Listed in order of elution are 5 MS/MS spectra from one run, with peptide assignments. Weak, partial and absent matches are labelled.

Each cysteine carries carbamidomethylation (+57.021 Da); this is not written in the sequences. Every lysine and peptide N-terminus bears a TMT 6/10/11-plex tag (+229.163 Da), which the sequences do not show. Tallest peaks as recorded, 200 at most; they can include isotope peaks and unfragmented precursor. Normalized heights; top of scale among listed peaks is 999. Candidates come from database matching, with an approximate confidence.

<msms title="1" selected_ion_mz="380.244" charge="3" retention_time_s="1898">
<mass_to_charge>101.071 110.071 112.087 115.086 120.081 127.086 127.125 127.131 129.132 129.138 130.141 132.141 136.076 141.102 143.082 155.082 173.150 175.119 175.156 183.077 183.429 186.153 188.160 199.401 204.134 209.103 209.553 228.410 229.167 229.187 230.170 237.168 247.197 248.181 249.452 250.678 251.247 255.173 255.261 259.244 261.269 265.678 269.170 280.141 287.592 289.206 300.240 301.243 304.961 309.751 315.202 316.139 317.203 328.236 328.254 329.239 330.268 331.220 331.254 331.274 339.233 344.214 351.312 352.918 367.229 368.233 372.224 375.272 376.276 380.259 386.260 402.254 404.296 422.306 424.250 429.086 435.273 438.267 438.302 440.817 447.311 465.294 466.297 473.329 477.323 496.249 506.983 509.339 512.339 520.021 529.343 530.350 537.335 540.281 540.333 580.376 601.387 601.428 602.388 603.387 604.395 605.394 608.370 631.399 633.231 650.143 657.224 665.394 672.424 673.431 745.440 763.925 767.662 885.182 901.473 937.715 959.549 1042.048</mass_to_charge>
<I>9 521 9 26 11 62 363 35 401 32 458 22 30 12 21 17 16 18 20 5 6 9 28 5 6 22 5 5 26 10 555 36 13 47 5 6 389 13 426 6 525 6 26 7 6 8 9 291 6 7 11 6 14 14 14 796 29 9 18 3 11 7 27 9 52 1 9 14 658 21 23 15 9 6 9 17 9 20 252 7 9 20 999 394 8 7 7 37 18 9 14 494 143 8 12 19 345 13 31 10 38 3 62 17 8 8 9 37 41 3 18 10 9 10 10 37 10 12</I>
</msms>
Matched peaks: 376.276 [y1 +K] | 473.329 [y2 +P] | 237.168 [y2^2+] | 530.350 [y3 +G] | 265.678 [y3^2+] | 601.387 [y4 +A] | 672.424 [y5 +A] | 329.239 [b1 +V] | 466.297 [b2 +H] | 537.335 [b3 +A] | 269.170 [b3^2+] | 608.370 [b4 +A] | 665.394 [b5 +G] | 512.339 [y3-H2O] | 301.243 [a1] | 438.302 [a2] | 509.339 [a3] | 580.376 [a4] | 115.086 [internal-AA-CO] | 127.086 [internal-GP-CO] | 143.082 [internal-AA] | 155.082 [internal-GP] | 209.103 [internal-HA] | 280.141 [internal-HAA] | 110.071 [H immonium] | 230.170 [whole tag] | 127.125 [reporter] | 127.131 [reporter] | 129.132 [reporter] | 129.138 [reporter] | 130.141 [reporter] | 602.388 [y4 M+1] | 603.387 [y4 M+2] | 673.431 [y5 M+1]
Top candidate: VHAAGPK isolated at M+1 (prob. 0.99)
Monoisotopic mass: 1136.7072 Da
From protein: Dynein heavy chain, axonemal (MGAL_10B027675, A0A8B6HHQ6)

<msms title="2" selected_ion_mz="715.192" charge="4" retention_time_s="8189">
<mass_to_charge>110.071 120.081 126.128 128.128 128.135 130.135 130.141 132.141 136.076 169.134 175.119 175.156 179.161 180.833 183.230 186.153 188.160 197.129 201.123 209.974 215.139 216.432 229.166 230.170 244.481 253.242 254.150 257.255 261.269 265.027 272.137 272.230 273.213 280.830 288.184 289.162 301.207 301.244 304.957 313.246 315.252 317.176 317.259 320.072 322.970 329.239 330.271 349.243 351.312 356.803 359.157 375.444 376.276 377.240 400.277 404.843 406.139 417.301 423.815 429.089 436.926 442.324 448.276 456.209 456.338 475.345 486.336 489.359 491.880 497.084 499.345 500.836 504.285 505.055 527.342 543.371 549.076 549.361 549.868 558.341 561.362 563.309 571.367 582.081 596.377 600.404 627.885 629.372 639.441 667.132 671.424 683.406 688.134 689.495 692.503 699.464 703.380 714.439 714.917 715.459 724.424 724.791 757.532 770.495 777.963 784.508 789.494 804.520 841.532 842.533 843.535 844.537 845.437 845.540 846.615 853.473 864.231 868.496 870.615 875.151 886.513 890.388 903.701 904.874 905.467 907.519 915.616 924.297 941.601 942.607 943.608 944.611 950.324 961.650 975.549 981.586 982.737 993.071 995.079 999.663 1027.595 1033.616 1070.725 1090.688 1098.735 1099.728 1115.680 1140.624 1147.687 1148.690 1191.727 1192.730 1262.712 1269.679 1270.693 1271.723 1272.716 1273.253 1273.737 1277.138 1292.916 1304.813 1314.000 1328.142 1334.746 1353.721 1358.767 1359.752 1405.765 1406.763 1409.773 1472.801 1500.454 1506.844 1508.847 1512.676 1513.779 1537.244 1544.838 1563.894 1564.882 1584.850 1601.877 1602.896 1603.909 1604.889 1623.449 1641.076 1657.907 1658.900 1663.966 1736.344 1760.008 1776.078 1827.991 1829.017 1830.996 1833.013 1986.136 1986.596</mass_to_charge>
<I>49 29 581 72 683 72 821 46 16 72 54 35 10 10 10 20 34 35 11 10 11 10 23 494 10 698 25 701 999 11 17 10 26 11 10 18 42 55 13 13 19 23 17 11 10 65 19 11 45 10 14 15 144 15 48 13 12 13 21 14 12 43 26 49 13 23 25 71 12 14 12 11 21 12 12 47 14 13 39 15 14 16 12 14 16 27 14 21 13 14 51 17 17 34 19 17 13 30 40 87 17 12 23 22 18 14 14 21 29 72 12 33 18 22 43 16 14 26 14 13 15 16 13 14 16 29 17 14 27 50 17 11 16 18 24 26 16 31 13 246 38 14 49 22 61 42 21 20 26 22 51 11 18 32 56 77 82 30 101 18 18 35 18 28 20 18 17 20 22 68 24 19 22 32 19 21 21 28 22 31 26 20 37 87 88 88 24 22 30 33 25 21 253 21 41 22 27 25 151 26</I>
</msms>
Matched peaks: 376.276 [y1 +K] | 489.359 [y2 +I] | 846.615 [y3 +K] | 423.815 [y3^2+] | 961.650 [y4 +D] | 1090.688 [y5 +E] | 1191.727 [y6 +T] | 596.377 [y6^2+] | 1304.813 [y7 +L] | 1563.894 [y10 +GSN(deam)] | 1760.008 [y12 +PV] | 301.207 [b1 +A] | 400.277 [b2 +V] | 757.532 [b3 +K] | 870.615 [b4 +L] | 999.663 [b5 +E] | 1098.735 [b6 +V] | 549.868 [b6^2+] | 273.213 [a1] | 230.170 [whole tag] | 126.128 [reporter] | 128.128 [reporter] | 128.135 [reporter] | 130.135 [reporter] | 130.141 [reporter] | 1192.730 [y6 M+1]
Top candidate: AVKLEVPVGSN(deam)LTEDKIK (prob. 0.90)
Monoisotopic mass: 2856.7347 Da
From protein: ATP-citrate synthase (MGAL_10B008351, A0A8B6DV70)

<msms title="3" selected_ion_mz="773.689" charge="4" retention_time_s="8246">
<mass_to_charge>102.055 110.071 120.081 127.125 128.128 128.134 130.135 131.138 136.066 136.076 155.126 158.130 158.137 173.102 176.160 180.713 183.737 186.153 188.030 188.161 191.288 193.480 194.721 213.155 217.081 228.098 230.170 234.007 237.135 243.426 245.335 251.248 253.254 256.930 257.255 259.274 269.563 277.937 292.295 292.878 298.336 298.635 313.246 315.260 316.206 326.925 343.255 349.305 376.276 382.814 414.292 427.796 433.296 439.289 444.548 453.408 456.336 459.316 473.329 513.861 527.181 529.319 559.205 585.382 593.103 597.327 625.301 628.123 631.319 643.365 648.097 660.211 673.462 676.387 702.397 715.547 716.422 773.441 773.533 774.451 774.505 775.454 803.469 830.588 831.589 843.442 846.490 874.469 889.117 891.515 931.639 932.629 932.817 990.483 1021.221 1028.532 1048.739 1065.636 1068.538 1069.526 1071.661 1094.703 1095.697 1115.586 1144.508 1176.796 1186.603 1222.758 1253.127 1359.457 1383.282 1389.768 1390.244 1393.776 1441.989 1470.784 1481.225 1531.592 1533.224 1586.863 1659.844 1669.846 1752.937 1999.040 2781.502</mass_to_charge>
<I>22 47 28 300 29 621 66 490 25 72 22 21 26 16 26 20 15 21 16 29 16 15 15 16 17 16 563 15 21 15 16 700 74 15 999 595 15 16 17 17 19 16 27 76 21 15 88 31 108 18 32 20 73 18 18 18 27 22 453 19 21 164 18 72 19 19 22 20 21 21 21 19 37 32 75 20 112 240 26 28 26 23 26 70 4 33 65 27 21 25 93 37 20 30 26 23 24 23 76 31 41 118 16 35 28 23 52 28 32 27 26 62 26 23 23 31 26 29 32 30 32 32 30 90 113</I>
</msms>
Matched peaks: 376.276 [y1 +K] | 473.329 [y2 +P] | 830.588 [y3 +K] | 931.639 [y4 +T] | 1094.703 [y5 +Y] | 1222.758 [y6 +Q] | 343.255 [b1 +I] | 414.292 [b2 +A] | 529.319 [b3 +D] | 643.365 [b4 +N] | 1028.532 [b7 +NRN(deam)] | 843.442 [b14^2+] | 803.469 [y10-NH3^2+] | 1068.538 [b8-NH3] | 315.260 [a1] | 102.055 [E immonium] | 136.076 [Y immonium] | 230.170 [whole tag] | 127.125 [reporter] | 128.128 [reporter] | 128.134 [reporter] | 130.135 [reporter] | 131.138 [reporter] | 831.589 [y3 M+1] | 1095.697 [y5 M+1]
Top candidate: IADNNRN(deam)GLLSASELAQYTKPK (prob. 0.80); else IADNN(deam)RNGLLSASELAQYTKPK (prob. 0.10)

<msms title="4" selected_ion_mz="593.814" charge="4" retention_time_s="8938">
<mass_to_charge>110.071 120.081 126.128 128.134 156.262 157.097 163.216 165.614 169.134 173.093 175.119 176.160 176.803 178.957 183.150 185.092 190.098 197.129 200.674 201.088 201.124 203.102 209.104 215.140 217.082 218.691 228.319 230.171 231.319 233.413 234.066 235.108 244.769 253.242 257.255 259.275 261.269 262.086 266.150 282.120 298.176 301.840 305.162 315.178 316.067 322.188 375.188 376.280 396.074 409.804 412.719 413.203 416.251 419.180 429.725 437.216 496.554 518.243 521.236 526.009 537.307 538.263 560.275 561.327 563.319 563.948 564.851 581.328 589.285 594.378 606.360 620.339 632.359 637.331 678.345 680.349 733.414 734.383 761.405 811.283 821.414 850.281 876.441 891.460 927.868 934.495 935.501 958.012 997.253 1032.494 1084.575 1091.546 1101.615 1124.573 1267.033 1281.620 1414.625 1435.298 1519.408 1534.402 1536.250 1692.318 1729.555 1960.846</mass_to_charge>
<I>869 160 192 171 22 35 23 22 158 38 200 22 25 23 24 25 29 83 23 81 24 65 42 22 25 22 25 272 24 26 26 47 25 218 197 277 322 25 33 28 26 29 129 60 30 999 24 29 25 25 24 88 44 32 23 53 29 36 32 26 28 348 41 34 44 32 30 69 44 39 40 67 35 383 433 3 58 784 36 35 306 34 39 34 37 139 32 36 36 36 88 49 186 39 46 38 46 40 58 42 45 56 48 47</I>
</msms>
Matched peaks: 175.119 [y1 +R] | 322.188 [y2 +F] | 437.216 [y3 +D] | 538.263 [y4 +T] | 637.331 [y5 +V] | 734.383 [y6 +P] | 821.414 [y7 +S] | 934.495 [y8 +L] | 416.251 [b1 +W] | 563.319 [b2 +F] | 678.345 [b3 +N(deam)] | 891.460 [b5 +GR] | 1101.615 [b7 +PI] | 305.162 [y2-NH3] | 521.236 [y4-NH3] | 1084.575 [b7-NH3] | 157.097 [internal-SP-CO] | 169.134 [internal-PV-CO] | 173.093 [internal-AE-CO] | 185.092 [internal-SP] | 197.129 [internal-PV] | 201.088 [internal-AE] | 201.124 [internal-LS] | 209.104 [internal-HA] | 217.082 [internal-TD] | 298.176 [internal-LSP] | 413.203 [internal-PVTD] | 560.275 [internal-PVTDF] | 110.071 [H immonium] | 120.081 [F immonium] | 230.171 [whole tag] | 126.128 [reporter] | 128.134 [reporter] | 935.501 [y8 M+1]
Top candidate: WFN(deam)GRPIHAELSPVTDFR (prob. 0.99)
Monoisotopic mass: 2371.2276 Da
From protein: Splicing factor U2AF 35 kDa subunit (MGAL_10B018936, A0A8B6ECS1)

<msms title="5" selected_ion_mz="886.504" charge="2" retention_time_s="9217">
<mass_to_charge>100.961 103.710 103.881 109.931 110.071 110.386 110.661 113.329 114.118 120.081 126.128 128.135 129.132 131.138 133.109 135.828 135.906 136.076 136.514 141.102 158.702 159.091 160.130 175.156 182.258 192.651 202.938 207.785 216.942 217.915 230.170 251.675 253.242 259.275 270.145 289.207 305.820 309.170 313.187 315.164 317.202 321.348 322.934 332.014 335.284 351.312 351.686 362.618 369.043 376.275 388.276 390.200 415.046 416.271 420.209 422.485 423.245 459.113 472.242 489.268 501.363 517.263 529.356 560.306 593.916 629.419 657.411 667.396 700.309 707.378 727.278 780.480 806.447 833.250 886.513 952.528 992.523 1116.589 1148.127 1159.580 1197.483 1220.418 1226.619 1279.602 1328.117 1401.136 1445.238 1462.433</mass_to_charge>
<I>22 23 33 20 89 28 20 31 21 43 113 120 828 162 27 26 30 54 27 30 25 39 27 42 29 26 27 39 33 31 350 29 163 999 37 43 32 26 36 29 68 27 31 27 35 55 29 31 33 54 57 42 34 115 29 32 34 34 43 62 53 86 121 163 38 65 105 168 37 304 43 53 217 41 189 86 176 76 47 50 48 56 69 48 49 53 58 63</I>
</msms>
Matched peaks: 376.275 [y1 +K] | 667.396 [y4 +GFS] | 780.480 [y5 +I] | 952.528 [y7 +GD] | 317.202 [b1 +S] | 416.271 [b2 +V] | 529.356 [b3 +L] | 657.411 [b4 +Q] | 992.523 [b7 +YGD] | 1226.619 [y9-NH3] | 289.207 [a1] | 388.276 [a2] | 501.363 [a3] | 629.419 [a4] | 120.081 [F immonium] | 136.076 [Y immonium] | 230.170 [whole tag] | 126.128 [reporter] | 128.135 [reporter] | 129.132 [reporter] | 131.138 [reporter]
Top candidate: SVLQYGDIGFSK (prob. 0.75)

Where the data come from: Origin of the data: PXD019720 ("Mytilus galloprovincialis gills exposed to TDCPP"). The sample analysed here came from Mytilus galloprovincialis. Conditions of this sample: run type: fraction series; material: gills; mixed conditions: control, solvent control (acetone) and TDCPP 10 µg/L at 7 and 28 days; extract: high pH reversed-phase peptide fraction; fraction: fraction 6. Protein cleavage by trypsin. MS/MS acquired on LTQ Orbitrap Elite.